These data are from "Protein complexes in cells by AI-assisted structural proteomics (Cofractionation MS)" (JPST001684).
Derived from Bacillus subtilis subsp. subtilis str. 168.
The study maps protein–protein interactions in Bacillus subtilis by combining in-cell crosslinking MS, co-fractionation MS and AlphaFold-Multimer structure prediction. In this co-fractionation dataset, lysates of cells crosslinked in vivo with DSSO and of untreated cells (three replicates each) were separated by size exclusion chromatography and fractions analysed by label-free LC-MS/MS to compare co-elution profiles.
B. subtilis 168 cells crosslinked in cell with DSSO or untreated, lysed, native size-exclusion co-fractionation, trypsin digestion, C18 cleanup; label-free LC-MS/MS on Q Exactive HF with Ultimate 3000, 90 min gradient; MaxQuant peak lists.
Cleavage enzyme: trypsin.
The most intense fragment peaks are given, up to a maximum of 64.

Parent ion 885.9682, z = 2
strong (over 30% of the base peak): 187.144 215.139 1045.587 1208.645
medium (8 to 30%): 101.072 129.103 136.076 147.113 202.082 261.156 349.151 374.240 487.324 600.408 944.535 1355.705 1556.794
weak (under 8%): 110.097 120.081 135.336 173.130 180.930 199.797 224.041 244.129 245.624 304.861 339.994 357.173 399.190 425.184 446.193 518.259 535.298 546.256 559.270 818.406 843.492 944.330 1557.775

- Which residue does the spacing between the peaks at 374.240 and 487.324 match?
  The step is 113.084; leucine or isoleucine (L/I) has residue mass 113.084 and matches it.

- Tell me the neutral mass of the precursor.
  Using (m/z − 1.00728) × 2, the mass is 1769.922 Da.

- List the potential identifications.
  1. TISNFYTTNEILLNK [99%]

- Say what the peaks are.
  120.081 -> imm(F), 129.103 -> y(1)-H2O, 136.076 -> imm(Y), 147.113 -> y(1), 187.144 -> a(2), 202.082 -> SN internal, 215.139 -> b(2), 244.129 -> y(2)-NH3, 261.156 -> y(2), 349.151 -> SNF internal, 357.173 -> NEI internal, 374.240 -> y(3), 399.190 -> b(4)-NH3, 425.184 -> NFY internal, 487.324 -> y(4), 546.256 -> b(5)-NH3, 600.408 -> y(5), 843.492 -> y(7), 944.535 -> y(8), 1045.587 -> y(9), 1208.645 -> y(10), 1556.794 -> y(13)

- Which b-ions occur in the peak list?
  b2.

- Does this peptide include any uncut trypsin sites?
  No missed sites.

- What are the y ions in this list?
  y1, y2, y3, y4, y5, y7, y8, y9, y10 and y13.